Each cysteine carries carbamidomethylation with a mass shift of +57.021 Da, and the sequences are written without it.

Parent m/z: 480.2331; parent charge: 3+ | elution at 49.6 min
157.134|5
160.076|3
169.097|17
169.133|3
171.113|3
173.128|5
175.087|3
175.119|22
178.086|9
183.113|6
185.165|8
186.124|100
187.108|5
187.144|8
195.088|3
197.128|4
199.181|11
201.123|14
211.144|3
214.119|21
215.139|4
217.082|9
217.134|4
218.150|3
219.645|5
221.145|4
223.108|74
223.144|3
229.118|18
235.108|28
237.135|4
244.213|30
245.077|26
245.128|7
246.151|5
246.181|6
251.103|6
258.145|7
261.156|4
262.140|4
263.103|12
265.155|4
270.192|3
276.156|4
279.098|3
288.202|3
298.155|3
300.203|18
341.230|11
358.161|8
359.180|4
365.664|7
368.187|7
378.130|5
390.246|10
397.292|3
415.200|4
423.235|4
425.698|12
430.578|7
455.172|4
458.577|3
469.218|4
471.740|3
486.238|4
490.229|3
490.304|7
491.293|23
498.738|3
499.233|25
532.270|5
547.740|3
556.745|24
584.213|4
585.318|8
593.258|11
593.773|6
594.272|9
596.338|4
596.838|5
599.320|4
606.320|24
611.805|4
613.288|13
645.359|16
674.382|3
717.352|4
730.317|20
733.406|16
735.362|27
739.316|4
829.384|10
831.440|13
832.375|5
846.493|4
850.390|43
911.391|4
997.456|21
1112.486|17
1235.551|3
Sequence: NVLDFDEDTSKR, 99%
Chemical formula: C60H95N17O24
Theoretical neutral mass: 1437.6736 Da
Explained intensity: 40%
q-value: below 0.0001
From protein: Adaptor protein (AP) family protein (EHI_013040, B1N2V8)
Location: 620-631
Protein's organism: Entamoeba histolytica
Order taken from the database: N1-V2, S10-K11
Labelled peaks: 175.119: y1+, 390.246: y3+, 491.293: y4+, 246.151: y4++, 606.320: y5+, 735.362: y6+, 368.187: y6++, 850.390: y7+, 425.698: y7++, 997.456: y8+, 499.233: y8++, 1112.486: y9+, 556.745: y9++, 613.288: y10++, 214.119: b2+, 717.352: y6-H2O+, 359.180: y6-H2O++, 832.375: y7-H2O+, 490.229: y8-H2O++, 547.740: y9-H2O++, 186.124: a2+, 378.130: internal DFD

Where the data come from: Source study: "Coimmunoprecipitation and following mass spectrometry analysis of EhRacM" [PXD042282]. Sample: Entamoeba histolytica HM-1:IMSS. Sample conditions: strain: HM-1:IMSS; material: trophozoites; genotype: empty vector (pEhEx-HA mock); treatment: DSP crosslinking; medium: BIS medium; extract: anti-HA co-immunoprecipitation eluate. The proteins underwent trypsin digestion. The peptides were measured on Orbitrap Fusion Lumos.